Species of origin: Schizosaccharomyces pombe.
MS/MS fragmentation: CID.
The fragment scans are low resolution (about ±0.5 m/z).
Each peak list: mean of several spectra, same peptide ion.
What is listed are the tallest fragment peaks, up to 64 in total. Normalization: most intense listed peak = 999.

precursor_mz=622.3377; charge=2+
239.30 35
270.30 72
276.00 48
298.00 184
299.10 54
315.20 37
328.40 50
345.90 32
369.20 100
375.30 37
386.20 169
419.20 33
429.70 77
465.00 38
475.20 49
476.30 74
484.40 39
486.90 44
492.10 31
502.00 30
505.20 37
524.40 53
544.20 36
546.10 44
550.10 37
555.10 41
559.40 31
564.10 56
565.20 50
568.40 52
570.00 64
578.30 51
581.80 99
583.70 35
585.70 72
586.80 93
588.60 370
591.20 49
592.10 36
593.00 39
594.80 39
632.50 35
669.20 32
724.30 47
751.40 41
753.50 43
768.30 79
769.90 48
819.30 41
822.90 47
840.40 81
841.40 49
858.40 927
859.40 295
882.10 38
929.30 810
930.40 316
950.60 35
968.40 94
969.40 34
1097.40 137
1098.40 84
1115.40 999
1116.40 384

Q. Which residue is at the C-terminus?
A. Lysine (K)

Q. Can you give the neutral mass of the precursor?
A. Multiplying (m/z − 1.00728) by 2 gives a neutral mass of 1242.661 Da.

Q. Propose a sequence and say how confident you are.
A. KWAPEGVTVEK
How sure: 0.99

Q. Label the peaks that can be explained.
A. 276.00 [y2], 298.00 [b2-NH3], 315.20 [b2], 369.20 [b3-NH3], 375.30 [y3], 386.20 [b3], 476.30 [y4], 669.20 [b6], 751.40 [b7-NH3], 768.30 [b7], 840.40 [y8-H2O], 858.40 [y8], 859.40 [y8+i], 929.30 [y9], 930.40 [y9+i], 968.40 [b9], 969.40 [b9+i], 1097.40 [b10], 1098.40 [b10+i], 1115.40 [y10], 1116.40 [y10+i]